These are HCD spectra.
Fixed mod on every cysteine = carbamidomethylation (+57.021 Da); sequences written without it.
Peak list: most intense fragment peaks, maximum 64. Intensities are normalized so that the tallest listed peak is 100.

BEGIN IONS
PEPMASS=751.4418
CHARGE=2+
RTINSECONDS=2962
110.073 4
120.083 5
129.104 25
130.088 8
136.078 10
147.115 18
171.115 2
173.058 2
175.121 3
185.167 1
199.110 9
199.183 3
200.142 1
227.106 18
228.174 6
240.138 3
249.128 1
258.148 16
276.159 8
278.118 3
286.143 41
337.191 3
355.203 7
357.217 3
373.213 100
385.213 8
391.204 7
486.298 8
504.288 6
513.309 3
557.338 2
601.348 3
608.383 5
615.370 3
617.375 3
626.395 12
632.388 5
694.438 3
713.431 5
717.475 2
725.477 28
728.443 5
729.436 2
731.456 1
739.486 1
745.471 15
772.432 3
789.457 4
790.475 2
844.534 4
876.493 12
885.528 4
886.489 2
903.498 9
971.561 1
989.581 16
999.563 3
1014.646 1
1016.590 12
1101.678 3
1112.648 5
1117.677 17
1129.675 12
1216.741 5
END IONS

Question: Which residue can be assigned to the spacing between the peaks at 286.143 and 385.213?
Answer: Gap 99.070: valine (V), residue mass 99.068.

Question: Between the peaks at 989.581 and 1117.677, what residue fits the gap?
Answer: The spacing comes out at 128.096. That corresponds to lysine (K), residue mass 128.095.

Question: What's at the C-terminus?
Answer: Lysine, i.e. K.

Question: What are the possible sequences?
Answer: [Carbamyl]-IEVKLYNLLPEK
Estimated confidence: 99%
Next best: none

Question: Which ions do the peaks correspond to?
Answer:
129.104 → a1
130.088 → y1-NH3
136.078 → immonium Y
147.115 → y1
199.110 → int PE-CO
227.106 → int PE
228.174 → int VK
258.148 → a2
276.159 → y2
278.118 → int YN
286.143 → b2
355.203 → y3-H2O
357.217 → y6++
373.213 → y3
385.213 → b3
391.204 → int LYN
486.298 → y4
504.288 → int LYNL
513.309 → b4
608.383 → b5-H2O
626.395 → b5
713.431 → y6
772.432 → b6-NH3
789.457 → b6
876.493 → y7
903.498 → b7
971.561 → y8-H2O
989.581 → y8
999.563 → b8-NH3
1016.590 → b8
1101.678 → a9
1112.648 → b9-NH3
1117.677 → y9
1129.675 → b9
1216.741 → y10

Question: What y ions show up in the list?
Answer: y1, y2, y3, y4, y6, y7, y8, y9 and y10.

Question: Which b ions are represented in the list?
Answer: b2, b3, b4, b5, b6, b7, b8 and b9.

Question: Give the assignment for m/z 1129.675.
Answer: The m/z 1129.675 peak is b9, meaning the first 9 residues (IEVKLYNLL), charge 1+.

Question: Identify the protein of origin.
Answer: Tyrosine aminotransferase (TAT, P17735), residues 181 to 192.